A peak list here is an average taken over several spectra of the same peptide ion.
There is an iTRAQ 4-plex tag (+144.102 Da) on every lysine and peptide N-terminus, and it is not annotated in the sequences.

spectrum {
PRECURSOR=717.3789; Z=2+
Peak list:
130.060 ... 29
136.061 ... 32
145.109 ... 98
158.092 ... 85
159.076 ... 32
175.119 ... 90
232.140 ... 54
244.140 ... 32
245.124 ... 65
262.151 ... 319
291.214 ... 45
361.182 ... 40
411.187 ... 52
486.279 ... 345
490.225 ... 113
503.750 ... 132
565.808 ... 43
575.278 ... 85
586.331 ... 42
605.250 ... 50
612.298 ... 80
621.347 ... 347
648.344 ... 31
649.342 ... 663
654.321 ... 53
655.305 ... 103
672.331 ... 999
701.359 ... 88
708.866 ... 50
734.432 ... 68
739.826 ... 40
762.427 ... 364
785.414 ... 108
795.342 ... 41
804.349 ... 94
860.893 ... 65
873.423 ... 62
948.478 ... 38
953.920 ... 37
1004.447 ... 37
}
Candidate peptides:
1) IGGNYIPPTDSR - 99%
Modifications: only the fixed ones | Chemical formula: C60[13C]3H100N17[15N]O20 | Theoretical neutral mass: 1432.7432 Da | Backbone bonds with an ion: 6 of 11
Fragment matches: [(145.109, "intact tag"), (158.092, "y1-NH3"), (175.119, "y1"), (244.140, "y2-H2O"), (245.124, "y2-NH3"), (262.151, "y2"), (411.187, "int(PPTD)"), (486.279, "b4"), (575.278, "y5"), (621.347, "a5"), (649.342, "b5"), (654.321, "y6-H2O"), (655.305, "y6-NH3"), (672.331, "y6"), (708.866, "parent-NH3++"), (734.432, "a6"), (762.427, "b6"), (785.414, "y7"), (948.478, "y8")]

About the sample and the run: The sample was prepared from Plasmodium falciparum. The peptide ions were fragmented by HCD.